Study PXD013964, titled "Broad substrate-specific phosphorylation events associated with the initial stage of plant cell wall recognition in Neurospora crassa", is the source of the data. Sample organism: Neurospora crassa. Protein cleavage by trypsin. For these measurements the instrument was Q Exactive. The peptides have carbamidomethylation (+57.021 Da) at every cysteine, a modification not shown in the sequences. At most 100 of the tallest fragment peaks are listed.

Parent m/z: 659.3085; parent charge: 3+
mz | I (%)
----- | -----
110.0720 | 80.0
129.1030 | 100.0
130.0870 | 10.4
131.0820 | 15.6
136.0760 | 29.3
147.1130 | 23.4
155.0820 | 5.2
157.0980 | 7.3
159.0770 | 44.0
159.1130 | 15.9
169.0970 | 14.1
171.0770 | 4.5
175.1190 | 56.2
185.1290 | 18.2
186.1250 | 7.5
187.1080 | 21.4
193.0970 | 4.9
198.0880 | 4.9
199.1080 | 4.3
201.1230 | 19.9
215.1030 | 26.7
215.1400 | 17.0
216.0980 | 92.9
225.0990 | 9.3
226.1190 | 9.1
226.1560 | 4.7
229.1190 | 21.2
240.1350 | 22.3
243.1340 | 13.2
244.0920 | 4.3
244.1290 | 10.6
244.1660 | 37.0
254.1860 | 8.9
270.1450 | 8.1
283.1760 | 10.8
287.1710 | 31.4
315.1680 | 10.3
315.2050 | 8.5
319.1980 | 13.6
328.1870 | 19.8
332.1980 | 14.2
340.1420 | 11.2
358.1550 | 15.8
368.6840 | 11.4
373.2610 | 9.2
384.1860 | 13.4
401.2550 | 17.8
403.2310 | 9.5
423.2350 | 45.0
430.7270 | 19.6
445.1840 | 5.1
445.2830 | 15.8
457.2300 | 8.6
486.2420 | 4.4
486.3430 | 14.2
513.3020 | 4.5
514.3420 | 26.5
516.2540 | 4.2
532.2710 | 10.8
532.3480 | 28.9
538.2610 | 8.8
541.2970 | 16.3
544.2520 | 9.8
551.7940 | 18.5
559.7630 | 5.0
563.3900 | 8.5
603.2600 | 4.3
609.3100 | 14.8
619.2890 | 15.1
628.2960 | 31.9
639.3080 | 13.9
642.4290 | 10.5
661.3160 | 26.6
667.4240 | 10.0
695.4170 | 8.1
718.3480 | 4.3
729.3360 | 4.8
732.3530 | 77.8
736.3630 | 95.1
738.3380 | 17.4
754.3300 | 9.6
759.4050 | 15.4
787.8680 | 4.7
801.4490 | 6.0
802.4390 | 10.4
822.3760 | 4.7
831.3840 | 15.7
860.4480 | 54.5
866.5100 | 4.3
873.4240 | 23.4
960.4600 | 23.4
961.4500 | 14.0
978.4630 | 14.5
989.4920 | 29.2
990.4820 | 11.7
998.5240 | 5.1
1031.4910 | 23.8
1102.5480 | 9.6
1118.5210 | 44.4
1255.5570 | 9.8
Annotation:
  736.3630 y6
  216.0980 b3
  110.0720 imm. H
  175.1190 y1
  423.2350 y3
  1118.5210 y10
  159.0770 b2
  628.2960 y11++
  287.1710 a4
  136.0760 imm. Y
  1031.4910 y9
  960.4600 y8
  873.4240 y7
  738.3380 y13++
  831.3840 y15++
  131.0820 a2
  619.2890 y11-H2O++
  639.3080 y5
  384.1860 b5-H2O
  368.6840 y6++
  244.1290 int. GVS
  315.1680 b4
  226.1190 int. GVS-H2O
  538.2610 y4
  445.1840 int. GYHS
  559.7630 y10++
  198.0880 b3-H2O
  729.3360 y13-H2O++
  787.8680 y14++
  822.3760 y15-H2O++
  718.3480 y6-H2O
  516.2540 y9++
Proposed sequence: TGGVSVGYHSASHPTDFTR, highly likely
Mods: none
Theoretical neutral mass: 1974.9184 Da
Precursor error: -7.4 ppm
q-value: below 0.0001